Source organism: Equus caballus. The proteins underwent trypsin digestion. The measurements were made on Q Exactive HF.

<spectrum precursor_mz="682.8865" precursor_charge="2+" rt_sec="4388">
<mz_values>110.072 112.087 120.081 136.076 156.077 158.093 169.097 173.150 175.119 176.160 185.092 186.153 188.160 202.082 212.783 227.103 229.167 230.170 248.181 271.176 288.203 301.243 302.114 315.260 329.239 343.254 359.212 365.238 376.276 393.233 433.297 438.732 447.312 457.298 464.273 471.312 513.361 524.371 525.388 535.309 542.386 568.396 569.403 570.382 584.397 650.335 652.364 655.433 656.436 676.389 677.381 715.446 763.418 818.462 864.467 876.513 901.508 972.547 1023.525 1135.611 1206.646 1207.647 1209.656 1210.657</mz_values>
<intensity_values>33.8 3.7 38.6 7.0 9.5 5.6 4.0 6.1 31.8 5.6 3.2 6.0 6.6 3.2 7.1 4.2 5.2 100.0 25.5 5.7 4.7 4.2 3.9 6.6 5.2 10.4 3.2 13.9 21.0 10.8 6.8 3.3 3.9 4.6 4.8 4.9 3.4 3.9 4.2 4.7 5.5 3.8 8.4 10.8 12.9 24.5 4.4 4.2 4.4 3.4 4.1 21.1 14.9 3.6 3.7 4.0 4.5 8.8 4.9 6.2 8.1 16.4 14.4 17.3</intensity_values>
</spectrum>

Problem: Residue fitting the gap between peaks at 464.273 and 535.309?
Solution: Gap: 71.036 | Match: alanine (A) | Residue mass: 71.037

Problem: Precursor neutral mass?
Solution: From (m/z − 1.00728) × 2 we get 1363.758 Da.

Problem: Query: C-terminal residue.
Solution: Residue: arginine (R).

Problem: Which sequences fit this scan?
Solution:
1) (tmt)-YAADLLSNIR (99%)

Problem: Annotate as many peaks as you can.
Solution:
- 230.170: intact tag
- 175.119: y1
- 650.335: b4
- 715.446: y6
- 763.418: b5
- 365.238: a1
- 393.233: b1
- 972.547: y9
- 136.076: imm Y
- 271.176: y2-NH3
- 158.093: y1-NH3
- 464.273: b2
- 535.309: b3
- 288.203: y2
- 901.508: y8
- 112.087: imm R-NH3

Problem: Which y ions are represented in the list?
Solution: y1, y2, y6, y8 and y9.

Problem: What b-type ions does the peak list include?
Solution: b1, b2, b3, b4 and b5.

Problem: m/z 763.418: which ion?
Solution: Identity of m/z 763.418: b5 - the first 5 residues (YAADL), charge 1+.